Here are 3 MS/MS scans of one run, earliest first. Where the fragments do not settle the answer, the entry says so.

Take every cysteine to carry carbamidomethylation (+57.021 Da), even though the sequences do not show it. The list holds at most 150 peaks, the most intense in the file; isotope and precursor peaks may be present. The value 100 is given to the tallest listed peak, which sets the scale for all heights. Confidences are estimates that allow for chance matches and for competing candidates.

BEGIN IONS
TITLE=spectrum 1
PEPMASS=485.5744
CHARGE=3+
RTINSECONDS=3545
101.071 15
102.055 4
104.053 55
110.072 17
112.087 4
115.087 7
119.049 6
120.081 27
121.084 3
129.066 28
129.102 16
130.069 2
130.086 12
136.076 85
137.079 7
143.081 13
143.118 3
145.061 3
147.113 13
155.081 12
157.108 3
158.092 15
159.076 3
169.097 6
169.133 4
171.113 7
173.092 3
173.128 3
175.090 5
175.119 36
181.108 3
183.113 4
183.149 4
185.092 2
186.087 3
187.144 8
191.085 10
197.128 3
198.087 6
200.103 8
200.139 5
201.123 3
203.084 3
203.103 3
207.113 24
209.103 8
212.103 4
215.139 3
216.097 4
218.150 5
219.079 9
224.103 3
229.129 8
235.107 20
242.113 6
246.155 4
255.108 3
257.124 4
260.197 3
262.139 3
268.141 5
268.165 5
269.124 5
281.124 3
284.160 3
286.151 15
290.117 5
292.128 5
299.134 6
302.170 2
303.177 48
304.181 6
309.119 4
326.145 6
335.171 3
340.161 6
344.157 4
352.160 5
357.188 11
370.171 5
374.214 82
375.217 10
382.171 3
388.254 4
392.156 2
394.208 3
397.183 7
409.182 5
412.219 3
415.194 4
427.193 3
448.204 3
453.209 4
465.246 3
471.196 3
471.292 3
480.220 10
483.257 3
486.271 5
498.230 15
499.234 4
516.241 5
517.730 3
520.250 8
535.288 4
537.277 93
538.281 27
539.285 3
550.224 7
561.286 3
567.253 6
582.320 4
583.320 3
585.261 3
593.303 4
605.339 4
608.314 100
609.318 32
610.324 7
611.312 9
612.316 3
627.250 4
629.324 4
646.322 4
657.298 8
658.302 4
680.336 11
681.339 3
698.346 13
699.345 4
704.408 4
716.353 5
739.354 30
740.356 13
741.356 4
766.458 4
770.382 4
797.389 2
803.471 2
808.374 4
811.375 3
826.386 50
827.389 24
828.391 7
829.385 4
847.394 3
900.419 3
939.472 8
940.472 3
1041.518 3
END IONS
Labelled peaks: no assignments
Possible peptides: unidentified

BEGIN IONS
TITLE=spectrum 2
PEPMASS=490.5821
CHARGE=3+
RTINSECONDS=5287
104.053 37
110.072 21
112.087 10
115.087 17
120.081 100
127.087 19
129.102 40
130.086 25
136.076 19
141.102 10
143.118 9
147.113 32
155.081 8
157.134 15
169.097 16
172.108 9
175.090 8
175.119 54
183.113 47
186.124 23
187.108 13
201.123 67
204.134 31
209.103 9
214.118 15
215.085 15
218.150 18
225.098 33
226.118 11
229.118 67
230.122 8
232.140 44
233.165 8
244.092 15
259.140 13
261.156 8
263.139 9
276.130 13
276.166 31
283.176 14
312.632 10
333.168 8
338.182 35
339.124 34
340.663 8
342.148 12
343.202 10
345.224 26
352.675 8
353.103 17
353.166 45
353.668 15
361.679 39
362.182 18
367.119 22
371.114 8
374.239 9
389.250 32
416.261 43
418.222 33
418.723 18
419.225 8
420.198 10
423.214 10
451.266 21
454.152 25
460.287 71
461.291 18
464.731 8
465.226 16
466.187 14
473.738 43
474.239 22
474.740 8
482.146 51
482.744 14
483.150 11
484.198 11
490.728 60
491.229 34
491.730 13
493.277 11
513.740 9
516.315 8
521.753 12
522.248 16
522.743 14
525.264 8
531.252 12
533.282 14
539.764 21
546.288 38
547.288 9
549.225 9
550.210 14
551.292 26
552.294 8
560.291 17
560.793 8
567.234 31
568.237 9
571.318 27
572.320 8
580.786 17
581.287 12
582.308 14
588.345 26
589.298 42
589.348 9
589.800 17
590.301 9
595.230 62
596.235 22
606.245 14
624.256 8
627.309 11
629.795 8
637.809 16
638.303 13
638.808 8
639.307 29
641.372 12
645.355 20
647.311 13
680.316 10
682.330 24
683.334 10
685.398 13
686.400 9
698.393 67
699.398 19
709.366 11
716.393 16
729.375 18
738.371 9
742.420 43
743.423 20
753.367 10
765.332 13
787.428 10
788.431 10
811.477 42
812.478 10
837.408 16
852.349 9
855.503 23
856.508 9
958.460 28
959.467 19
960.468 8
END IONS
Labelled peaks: no assignments
Possible peptides: unidentified

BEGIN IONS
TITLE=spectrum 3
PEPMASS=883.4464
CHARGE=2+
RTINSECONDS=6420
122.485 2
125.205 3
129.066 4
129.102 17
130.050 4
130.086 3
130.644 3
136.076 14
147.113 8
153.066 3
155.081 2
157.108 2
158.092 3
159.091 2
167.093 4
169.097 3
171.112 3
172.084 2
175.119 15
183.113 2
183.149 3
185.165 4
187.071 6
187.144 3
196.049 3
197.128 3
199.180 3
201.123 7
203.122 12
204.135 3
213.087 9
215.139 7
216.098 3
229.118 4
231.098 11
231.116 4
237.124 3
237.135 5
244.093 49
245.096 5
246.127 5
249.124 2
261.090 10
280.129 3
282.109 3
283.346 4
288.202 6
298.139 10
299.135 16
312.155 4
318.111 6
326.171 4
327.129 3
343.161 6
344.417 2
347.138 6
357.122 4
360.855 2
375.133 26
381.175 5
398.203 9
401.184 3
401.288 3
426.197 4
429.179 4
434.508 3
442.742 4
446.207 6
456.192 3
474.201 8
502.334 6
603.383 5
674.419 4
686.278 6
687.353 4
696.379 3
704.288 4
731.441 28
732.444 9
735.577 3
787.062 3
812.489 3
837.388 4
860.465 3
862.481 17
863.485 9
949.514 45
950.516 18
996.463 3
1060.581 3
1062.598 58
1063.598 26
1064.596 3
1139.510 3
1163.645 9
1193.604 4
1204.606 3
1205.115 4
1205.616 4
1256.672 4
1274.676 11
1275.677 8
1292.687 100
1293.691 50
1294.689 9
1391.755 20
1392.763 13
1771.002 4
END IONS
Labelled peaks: no assignments
Possible peptides: no confident match

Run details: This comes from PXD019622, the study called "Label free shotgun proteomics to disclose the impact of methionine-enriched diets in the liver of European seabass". The sample was prepared from Dicentrarchus labrax. Liver protein extracted in urea/thiourea/CHAPS, 2-D cleanup, SP3 preparation, Trypsin/LysC digestion; nanoLC on 50 cm C18 EASY-Spray column coupled to Q Exactive, positive DDA top-10 HCD; TOP3 precursor-intensity label-free quantification. Sample details: material: liver; time: 85 days of feeding. Digestion of the proteins employed trypsin. Spectra were acquired on Q Exactive.